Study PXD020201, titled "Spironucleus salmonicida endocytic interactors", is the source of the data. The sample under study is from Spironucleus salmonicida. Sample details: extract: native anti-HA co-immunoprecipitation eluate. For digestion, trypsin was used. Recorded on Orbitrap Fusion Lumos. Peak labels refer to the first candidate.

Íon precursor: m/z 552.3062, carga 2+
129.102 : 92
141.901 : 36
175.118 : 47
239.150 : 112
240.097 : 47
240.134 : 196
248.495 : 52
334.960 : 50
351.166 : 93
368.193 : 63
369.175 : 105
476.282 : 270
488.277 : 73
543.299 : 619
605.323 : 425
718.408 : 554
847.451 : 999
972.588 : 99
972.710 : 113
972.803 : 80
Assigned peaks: 175.118 (y1), 476.282 (y4), 605.323 (y5), 718.408 (y6), 847.451 (y7), 488.277 (y8^2+), 239.150 (b2-18), 240.134 (b2-17), 368.193 (b3-18), 369.175 (b3-17), 543.299 (prec-18^2+)
Potential peptides: {"QKEIESLTR": "confident, 99%"}
Monoisotopic mass: 1102.5982 Da; Precursor error: -0.4 ppm; Intensity explained: 84%; Bond coverage: 6 of 8; Residues whose order the peaks leave open: S6-T8